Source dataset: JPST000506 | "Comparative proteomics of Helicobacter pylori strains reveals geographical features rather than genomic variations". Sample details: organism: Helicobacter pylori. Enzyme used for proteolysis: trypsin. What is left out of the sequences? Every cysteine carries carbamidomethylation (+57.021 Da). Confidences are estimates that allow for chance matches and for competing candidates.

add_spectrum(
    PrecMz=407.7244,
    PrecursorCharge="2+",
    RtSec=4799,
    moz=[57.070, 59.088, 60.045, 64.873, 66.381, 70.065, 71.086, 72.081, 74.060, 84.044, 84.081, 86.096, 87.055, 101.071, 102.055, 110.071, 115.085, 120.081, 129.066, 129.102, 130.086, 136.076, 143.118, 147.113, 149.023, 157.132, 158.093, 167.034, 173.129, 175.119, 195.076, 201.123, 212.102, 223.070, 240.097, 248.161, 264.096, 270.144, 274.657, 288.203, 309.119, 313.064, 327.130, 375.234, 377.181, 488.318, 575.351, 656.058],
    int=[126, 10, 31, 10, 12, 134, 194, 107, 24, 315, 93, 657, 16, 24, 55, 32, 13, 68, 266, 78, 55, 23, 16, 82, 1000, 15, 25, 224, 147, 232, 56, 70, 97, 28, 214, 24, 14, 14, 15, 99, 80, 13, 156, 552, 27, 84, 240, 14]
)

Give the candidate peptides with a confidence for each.
[Gln->pyro-Glu]-QQSLSIR [confident, 99%]

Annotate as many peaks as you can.
175.119 is y1, 288.203 is y2, 375.234 is y3, 488.318 is y4, 575.351 is y5, 240.097 is b2, 327.130 is b3, 158.093 is y1-NH3, 223.070 is b2-NH3, 309.119 is b3-H2O, 84.044 is a1, 212.102 is a2, 173.129 is internal-SL-CO, 201.123 is internal-SL, 60.045 is imm. S, 86.096 is imm. L/I, 101.071 is imm. Q

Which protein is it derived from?
Small ribosomal subunit protein uS7 (rpsG, P66609, Helicobacter pylori), residues 95 to 101.

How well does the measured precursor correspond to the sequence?
A theoretical m/z of 407.7245 puts the error at -0.3 ppm.

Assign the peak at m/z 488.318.
m/z 488.318 is assigned as y4, that is, the last 4 residues (LSIR), charge 1+.